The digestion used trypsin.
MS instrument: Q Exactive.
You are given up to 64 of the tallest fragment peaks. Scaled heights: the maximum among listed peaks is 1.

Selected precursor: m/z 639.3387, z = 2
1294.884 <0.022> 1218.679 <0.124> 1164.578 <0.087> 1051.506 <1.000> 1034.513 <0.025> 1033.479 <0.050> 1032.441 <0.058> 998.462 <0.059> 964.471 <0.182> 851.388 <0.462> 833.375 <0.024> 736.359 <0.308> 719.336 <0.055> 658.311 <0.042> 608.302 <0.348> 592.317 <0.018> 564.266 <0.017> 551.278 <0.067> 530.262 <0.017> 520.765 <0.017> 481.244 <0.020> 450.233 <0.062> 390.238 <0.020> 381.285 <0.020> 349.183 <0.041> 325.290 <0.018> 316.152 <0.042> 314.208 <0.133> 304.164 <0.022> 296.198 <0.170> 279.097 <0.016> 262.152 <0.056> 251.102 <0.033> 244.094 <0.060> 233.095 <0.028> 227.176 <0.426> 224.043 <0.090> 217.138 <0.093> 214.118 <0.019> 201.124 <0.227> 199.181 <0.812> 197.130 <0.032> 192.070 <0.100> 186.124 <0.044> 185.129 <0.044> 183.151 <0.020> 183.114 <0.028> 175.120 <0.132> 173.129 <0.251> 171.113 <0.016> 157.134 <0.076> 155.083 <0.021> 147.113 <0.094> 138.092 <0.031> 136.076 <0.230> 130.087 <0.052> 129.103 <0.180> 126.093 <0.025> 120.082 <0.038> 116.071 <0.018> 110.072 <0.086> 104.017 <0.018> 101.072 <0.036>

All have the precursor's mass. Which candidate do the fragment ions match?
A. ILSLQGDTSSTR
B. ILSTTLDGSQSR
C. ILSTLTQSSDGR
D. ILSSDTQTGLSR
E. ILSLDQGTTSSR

Chosen: E (ILSLDQGTTSSR).

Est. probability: 0.99
Assigned peaks: 101.072 [immonium Q] | 173.129 [internal LS-CO] | 175.120 [y1] | 183.114 [internal LS-H2O] | 199.181 [a2] | 201.124 [internal LS] | 227.176 [b2] | 244.094 [internal DQ] | 262.152 [y2] | 296.198 [b3-H2O] | 314.208 [b3] | 316.152 [internal SLD] | 349.183 [y3] | 450.233 [y4] | 551.278 [y5] | 608.302 [y6] | 719.336 [y7-NH3] | 736.359 [y7] | 833.375 [y8-H2O] | 851.388 [y8] | 964.471 [y9] | 1051.506 [y10] | 1164.578 [y11]